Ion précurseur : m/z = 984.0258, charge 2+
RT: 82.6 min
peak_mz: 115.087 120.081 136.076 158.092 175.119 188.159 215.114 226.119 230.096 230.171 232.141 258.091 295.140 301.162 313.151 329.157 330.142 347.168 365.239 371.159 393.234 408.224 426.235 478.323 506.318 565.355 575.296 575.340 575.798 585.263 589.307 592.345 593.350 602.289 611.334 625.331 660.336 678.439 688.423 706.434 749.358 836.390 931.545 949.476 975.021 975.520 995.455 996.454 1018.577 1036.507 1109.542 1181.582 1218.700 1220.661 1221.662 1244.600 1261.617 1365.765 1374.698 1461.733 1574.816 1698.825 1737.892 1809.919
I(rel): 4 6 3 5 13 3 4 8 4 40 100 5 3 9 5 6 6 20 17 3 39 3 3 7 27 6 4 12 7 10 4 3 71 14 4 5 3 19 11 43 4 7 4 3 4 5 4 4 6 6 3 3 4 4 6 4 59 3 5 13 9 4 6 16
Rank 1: [+229.1629]-YLSIPQSISFPSAN[+0.9840]GR
Conf.: firm, 99%
Close rivals: none found
Formula: C86[13C]4H140N21[15N]O27
Matched intensity: 86%
Bonds covered: 12 of 15
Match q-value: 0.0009
Stretches of unproven order: P5-Q6, P11-A13
Peak labels:
232.141 y2
593.350 b3
1261.617 y12
706.434 b4
230.171 cleaved tag
393.234 b1
506.318 b2
347.168 y3
678.439 a4
365.239 a1
602.289 y6
175.119 y1
1461.733 y14
575.340 b3-H2O
688.423 b4-H2O
585.263 y6-NH3
1574.816 y15
226.119 int PQ
836.390 y8
478.323 a2
565.355 a3
1018.577 b7
120.081 immonium F
330.142 y3-NH3
1036.507 y10
329.157 y3-H2O
1374.698 y13
975.520 parent-NH3++
158.092 y1-NH3
313.151 int PQS
1244.600 y12-NH3
1218.700 b9
931.545 b6
975.021 parent-H2O++
749.358 y7
215.114 y2-NH3
949.476 y9
136.076 immonium Y
1365.765 b10
295.140 int PQS-H2O
426.235 int SIPQ
371.159 int PSAN[+0.9840]
660.336 int PQSISF

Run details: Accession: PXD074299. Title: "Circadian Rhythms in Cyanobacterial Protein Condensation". The specimen is from Synechococcus elongatus PCC 7942 = FACHB-805. Conditions of this sample: strain: PCC 7942; time: dawn; extract: soluble supernatant fraction. Protein digestion was performed with trypsin. These are HCD spectra acquired on Orbitrap Fusion Lumos.